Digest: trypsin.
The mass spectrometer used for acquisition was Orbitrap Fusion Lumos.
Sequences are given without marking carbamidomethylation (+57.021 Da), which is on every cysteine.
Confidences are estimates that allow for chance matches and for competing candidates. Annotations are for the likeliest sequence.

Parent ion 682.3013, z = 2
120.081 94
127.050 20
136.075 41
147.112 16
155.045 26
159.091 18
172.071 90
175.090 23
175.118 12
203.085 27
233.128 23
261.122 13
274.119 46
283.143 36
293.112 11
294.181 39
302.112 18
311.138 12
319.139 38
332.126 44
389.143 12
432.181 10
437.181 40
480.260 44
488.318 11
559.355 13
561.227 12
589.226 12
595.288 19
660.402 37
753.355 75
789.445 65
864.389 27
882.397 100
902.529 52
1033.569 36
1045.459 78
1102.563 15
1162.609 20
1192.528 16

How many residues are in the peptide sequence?
It has 11 residues.

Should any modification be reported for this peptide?
No, none to report.

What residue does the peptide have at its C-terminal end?
Lysine (K).

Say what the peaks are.
882.397  y7
120.081  immonium F
172.071  b2
1045.459  y8
753.355  y6
480.260  y3
136.075  immonium Y
294.181  y2
319.139  b3
283.143  int. FY-CO
864.389  y7-H2O
155.045  b2-NH3
595.288  y4
159.091  immonium W
302.112  b3-NH3
1192.528  y9
147.112  y1
389.143  int. SDW
311.138  int. FY
293.112  int. YE

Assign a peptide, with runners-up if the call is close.
GNFYEASDWFK (prob. 99%)

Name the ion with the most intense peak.
Ion: y7. m/z: 882.397. Corresponds to the last 7 residues (EASDWFK), charge 1+.

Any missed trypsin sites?
The peptide contains none.